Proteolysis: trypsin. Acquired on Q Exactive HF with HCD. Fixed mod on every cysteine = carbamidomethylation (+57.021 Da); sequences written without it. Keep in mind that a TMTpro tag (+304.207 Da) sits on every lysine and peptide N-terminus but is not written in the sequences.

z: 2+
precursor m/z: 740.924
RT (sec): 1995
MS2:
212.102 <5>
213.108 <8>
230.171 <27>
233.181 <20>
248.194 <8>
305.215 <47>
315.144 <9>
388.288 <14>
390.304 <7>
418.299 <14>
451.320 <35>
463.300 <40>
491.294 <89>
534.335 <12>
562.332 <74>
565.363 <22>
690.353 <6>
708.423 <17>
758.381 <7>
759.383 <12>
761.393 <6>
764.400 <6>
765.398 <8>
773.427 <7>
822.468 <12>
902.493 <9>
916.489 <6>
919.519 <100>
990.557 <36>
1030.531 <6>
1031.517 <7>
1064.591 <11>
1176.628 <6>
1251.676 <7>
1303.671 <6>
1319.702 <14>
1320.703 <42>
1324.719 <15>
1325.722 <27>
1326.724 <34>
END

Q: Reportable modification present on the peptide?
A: Yep: methylation on E5.

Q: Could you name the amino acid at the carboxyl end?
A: Lysine (K).

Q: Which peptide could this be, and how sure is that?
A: WAPNE[Methyl]NK
Confidence: 90%
Close rivals: none found

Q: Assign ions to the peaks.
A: {"y5": 919.519, "b1": 491.294, "b2": 562.332, "tag ion": 305.215, "a1": 463.300, "y6": 990.557, "y1": 451.320, "y2": 565.363, "y3": 708.423, "a2": 534.335, "y4": 822.468, "y5-NH3": 902.493, "b4": 773.427, "b6": 1030.531, "b5": 916.489, "internal-PN": 212.102}